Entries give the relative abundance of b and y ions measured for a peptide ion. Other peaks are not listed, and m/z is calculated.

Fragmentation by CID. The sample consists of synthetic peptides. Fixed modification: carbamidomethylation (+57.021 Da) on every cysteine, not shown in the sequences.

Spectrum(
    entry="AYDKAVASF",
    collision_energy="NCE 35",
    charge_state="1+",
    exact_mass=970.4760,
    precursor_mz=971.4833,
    mz=np.array([350.135, 478.230, 494.261, 549.267, 622.356, 648.335, 719.372, 737.383, 806.404]),
    RelativeIntensity=np.array([50, 140, 10, 320, 70, 810, 1000, 90, 740]),
    assignment=["b3", "b4", "y5", "b5", "y6", "b6", "b7", "y7", "b8"]
)

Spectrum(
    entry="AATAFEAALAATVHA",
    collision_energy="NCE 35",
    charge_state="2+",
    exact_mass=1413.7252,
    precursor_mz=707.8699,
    mz=np.array([227.114, 315.166, 326.182, 427.230, 462.235, 498.267, 591.277, 636.833, 662.314, 663.346, 672.351, 682.388, 733.352, 753.425, 846.436, 917.473, 988.510, 1089.557, 1100.573, 1171.611, 1188.626, 1272.658]),
    RelativeIntensity=np.array([120, 40, 60, 1000, 10, 650, 20, 30, 140, 300, 20, 290, 130, 280, 80, 540, 910, 60, 130, 50, 20, 10]),
    assignment=["y2", "b4", "y3", "y4", "b5", "y5", "b6", "y13^2", "b7", "b14^2", "y14^2", "y7", "b8", "y8", "b9", "b10", "b11", "b12", "y11", "y12", "b13", "y13"]
)

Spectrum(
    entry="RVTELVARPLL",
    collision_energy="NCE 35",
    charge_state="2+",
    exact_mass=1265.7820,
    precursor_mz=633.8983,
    mz=np.array([245.186, 256.177, 285.192, 342.239, 349.713, 357.224, 385.232, 455.790, 463.283, 486.267, 498.340, 511.809, 568.351, 569.377, 599.351, 668.445, 698.420, 769.457, 781.529, 910.572, 925.558, 1011.620, 1022.611, 1110.688]),
    RelativeIntensity=np.array([20, 20, 300, 140, 20, 50, 40, 20, 1000, 350, 80, 80, 580, 260, 190, 160, 400, 300, 460, 240, 70, 300, 10, 270]),
    assignment=["y2", "b2", "y5^2", "y3", "b6^2", "b3", "b7^2", "y8^2", "b8^2", "b4", "y4", "b9^2", "b10^2", "y5", "b5", "y6", "b6", "b7", "y7", "y8", "b8", "y9", "b9", "y10"]
)

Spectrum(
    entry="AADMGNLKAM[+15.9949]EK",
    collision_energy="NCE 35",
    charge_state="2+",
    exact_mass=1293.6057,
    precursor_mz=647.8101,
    mz=np.array([258.108, 276.155, 423.191, 446.170, 453.739, 494.228, 510.236, 519.260, 560.213, 576.773, 612.292, 622.323, 673.297, 735.407, 801.392, 849.450, 872.429, 906.471, 1019.465, 1037.512, 1148.507, 1152.539]),
    RelativeIntensity=np.array([196, 43, 65, 22, 43, 239, 65, 1000, 43, 457, 130, 196, 87, 109, 22, 87, 65, 326, 65, 43, 65, 43]),
    assignment=["b3", "y2", "y3", "b5", "y8^2", "y4", "b10^2", "y9^2", "b6", "y10^2", "y11^2", "y5", "b7", "y6", "b8", "y7", "b9", "y8", "b10", "y9", "b11", "y10"]
)